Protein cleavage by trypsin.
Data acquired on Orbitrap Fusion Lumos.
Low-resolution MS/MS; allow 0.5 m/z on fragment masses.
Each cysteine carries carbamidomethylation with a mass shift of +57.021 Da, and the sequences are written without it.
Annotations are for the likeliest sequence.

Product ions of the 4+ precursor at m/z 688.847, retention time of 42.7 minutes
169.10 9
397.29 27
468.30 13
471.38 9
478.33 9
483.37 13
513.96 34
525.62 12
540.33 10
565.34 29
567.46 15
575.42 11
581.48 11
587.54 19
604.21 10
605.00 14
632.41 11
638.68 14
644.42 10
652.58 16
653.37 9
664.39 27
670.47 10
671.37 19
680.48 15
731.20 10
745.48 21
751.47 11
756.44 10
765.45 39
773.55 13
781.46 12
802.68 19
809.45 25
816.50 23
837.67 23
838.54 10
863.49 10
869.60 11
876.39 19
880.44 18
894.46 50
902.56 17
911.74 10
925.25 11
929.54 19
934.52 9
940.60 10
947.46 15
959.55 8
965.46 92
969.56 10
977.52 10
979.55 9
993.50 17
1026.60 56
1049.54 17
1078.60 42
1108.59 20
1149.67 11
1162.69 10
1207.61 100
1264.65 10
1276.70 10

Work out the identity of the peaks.
565.34 [y(5)], 664.39 [y(6) +V], 765.45 [y(7) +T], 894.46 [y(8) +E], 965.46 [y(9) +A], 1149.67 [y(11) +AL], 575.42 [y(11)^2], 1264.65 [y(12) +D], 773.55 [y(15)^2 +PAL], 1207.61 [b(11)], 802.68 [b(15)^2], 468.30 [a(5)], 1276.70 [a(12)], 478.33 [y(4) or b(5)-H2O], 483.37 [b(9)^2 or y(9)^2], 809.45 [a(8) or y(23)^3], 947.46 [y(9)-H2O or b(9)-H2O], 1078.60 [y(10) or b(10)]

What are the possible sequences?
VDLAPHGFQLEPALDALAETVSDDTK, 0.99

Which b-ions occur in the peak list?
b11 and b15.